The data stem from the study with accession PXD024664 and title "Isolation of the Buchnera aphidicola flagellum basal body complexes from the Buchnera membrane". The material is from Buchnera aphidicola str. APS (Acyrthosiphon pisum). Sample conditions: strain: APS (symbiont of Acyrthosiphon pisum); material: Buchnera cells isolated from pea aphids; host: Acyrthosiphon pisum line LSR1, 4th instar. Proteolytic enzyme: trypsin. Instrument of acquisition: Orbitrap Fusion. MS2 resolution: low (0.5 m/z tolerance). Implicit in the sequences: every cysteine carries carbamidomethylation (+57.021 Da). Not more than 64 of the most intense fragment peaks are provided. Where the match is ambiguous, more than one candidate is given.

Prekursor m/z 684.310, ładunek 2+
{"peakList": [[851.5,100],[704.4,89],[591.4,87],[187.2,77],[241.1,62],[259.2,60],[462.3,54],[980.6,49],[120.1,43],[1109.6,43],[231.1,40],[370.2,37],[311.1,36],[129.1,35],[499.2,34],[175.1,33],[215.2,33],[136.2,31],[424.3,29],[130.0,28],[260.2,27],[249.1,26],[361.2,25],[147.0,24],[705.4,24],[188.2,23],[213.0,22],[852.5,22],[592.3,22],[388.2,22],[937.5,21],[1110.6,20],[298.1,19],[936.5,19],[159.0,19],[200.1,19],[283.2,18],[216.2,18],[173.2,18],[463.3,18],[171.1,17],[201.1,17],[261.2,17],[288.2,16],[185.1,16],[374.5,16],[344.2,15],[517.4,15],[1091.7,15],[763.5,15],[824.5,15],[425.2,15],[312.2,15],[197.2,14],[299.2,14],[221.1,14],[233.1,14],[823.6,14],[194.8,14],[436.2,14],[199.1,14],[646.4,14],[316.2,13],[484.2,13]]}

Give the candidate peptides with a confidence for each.
EEEEFLETWR (secure)

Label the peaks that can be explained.
175.1 y1+, 361.2 y2+, 462.3 y3+, 591.4 y4+, 704.4 y5+, 851.5 y6+, 980.6 y7+, 1109.6 y8+, 259.2 b2+, 388.2 b3+, 344.2 y2-NH3+, 241.1 b2-H2O+, 370.2 b3-H2O+, 499.2 b4-H2O+, 231.1 a2+, 120.1 Imm-F, 159.0 Imm-W, 463.3 y3+ 13C, 592.3 y4+ 13C, 705.4 y5+ 13C, 852.5 y6+ 13C, 1110.6 y8+ 13C

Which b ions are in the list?
b2 and b3.

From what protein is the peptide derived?
Chaperone protein HtpG (htpG, P57555), residues 185 to 194.

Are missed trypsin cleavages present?
No missed cleavages.